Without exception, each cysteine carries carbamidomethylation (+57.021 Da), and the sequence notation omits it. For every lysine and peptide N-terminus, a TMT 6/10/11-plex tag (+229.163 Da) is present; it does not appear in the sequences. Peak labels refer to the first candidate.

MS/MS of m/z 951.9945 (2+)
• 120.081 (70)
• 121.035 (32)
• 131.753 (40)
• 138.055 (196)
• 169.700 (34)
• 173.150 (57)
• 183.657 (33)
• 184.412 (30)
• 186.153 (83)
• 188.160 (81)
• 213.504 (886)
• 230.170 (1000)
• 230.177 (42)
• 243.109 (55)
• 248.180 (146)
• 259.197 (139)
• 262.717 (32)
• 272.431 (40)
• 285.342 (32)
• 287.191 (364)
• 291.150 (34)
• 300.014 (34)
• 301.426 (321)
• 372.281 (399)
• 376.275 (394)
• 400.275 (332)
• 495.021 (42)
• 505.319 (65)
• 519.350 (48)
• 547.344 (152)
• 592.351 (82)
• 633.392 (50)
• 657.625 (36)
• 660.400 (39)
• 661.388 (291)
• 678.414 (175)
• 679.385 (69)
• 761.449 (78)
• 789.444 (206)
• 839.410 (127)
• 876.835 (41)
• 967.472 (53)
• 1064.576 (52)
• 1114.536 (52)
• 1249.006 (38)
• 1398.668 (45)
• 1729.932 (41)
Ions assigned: 376.275 y1, 505.319 y2, 592.351 y3, 679.385 y4, 839.410 y5, 967.472 y6, 1114.536 y7, 287.191 b1, 400.275 b2, 547.344 b3, 661.388 b4, 789.444 b5, 1064.576 b7, 1398.668 b10, 259.197 a1, 372.281 a2, 519.350 a3, 633.392 a4, 761.449 a5, 243.109 int. NQ, 120.081 immonium F, 230.170 tag ion
Putative peptide: GIFNQFQCSSEK - 0.99
Modified residues: only the fixed ones
Formula: C78[13C]8H133N19[15N]2O25S
Calculated mass: 1901.9711 Da
Mass error: +1.7 ppm
Intensity explained: 62%
Bonds covered: 11 of 11
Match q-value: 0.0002
Taxon: Mus musculus
Neutral mass: 1901.974 Da
Order taken from the database: none

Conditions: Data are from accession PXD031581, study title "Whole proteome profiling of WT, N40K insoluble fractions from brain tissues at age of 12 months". The origin of the sample is Mus musculus. Sample details: run type: fraction series; material: hippocampus; time: 12 months of age; extract: RIPA-insoluble fraction (8 M urea, 2% SDS); tmt mix: wild type and N40K transgenic; fraction: 25. Cleaved with trypsin. Measured on Q Exactive HF (HCD).